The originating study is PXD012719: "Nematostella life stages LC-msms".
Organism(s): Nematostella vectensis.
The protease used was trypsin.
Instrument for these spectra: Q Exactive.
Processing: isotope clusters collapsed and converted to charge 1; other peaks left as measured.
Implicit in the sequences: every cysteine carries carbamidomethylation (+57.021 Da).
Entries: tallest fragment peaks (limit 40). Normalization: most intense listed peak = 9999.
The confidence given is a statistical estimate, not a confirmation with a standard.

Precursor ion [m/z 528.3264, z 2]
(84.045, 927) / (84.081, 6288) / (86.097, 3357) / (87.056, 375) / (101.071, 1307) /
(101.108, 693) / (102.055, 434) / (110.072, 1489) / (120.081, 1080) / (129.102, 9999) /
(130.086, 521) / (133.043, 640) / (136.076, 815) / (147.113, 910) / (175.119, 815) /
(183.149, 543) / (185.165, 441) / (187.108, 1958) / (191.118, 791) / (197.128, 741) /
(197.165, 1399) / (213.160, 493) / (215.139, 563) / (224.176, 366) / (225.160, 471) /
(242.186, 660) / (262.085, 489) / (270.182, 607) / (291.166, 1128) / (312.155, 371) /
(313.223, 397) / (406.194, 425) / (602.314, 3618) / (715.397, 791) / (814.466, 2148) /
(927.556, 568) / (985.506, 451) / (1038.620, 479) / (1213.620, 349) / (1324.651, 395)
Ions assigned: 147.113 [y1 +K], 291.166 [y3 +GS], 406.194 [y4 +D], 602.314 [y6 +PV], 715.397 [y7 +I], 814.466 [y8 +V], 927.556 [y9 +I], 242.186 [b2 +KI], 129.102 [y1-H2O], 130.086 [y1-NH3], 224.176 [b2-H2O], 225.160 [b2-NH3], 101.108 [a1], 312.155 [internal-PVD], 84.081 [immonium K-NH3], 86.097 [immonium L/I]
Candidates:
#1 KIVIPVDGSK (near certain)
Modified residues: none
Calculated monoisotopic mass: 1054.6386 Da
Error: -0.4 ppm
Share of listed intensity explained: 64%
Bond coverage: 7 of 9
From protein: UspA domain-containing protein (NEMVEDRAFT_v1g240837, A7RUT2)
Taxon: Nematostella vectensis
Residues whose order the peaks leave open: P5-V6, G8-S9